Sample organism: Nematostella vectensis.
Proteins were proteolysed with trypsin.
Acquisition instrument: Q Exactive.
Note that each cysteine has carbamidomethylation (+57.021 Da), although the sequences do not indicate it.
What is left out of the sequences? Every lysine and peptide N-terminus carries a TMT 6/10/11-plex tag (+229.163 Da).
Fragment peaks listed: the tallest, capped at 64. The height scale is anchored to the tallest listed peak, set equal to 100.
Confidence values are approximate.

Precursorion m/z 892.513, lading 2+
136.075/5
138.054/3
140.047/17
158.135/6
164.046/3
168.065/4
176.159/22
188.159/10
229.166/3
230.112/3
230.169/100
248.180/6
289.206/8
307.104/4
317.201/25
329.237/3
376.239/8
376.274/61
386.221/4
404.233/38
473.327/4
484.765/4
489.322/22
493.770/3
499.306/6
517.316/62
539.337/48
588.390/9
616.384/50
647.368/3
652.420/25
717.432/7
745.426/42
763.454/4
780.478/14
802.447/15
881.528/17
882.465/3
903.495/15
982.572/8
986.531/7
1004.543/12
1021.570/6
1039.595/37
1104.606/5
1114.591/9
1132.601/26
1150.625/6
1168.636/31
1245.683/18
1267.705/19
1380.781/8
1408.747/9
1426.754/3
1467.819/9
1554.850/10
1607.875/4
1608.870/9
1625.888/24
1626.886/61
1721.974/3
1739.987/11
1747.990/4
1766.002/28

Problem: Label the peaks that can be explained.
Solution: 136.08 is imm(Y), 230.11 is TQ internal, 230.17 is whole tag, 289.21 is a1, 317.20 is b1, 376.24 is a2, 376.27 is y1, 386.22 is b2-H2O, 404.23 is b2, 489.32 is a3, 499.31 is b3-H2O, 517.32 is b3, 539.34 is y2, 588.39 is a4, 616.38 is b4, 652.42 is y3, 717.43 is a5, 745.43 is b5, 763.45 is y4-NH3, 780.48 is y4, 802.45 is b6, 881.53 is y5, 903.50 is b7, 982.57 is y6, 986.53 is b8-H2O, 1004.54 is b8, 1039.60 is y7, 1104.61 is a9, 1114.59 is b9-H2O, 1132.60 is b9, 1150.63 is y8-H2O, 1168.64 is y8, 1245.68 is b10, 1267.71 is y9, 1380.78 is y10, 1408.75 is b11, 1467.82 is y11

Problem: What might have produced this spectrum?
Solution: SSLVEGTTQLYK
ID confidence: secure

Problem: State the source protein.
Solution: Biogenesis of lysosome-related organelles complex 1 subunit 3 (NEMVEDRAFT_v1g239748, A7RPC6), residues 119 to 130.

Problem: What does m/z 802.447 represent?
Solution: m/z 802.447 is assigned as b6, that is, the first 6 residues (SSLVEG), charge 1+.

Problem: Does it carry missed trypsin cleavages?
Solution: No.

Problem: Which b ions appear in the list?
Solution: b1, b2, b3, b4, b5, b6, b7, b8, b9, b10 and b11.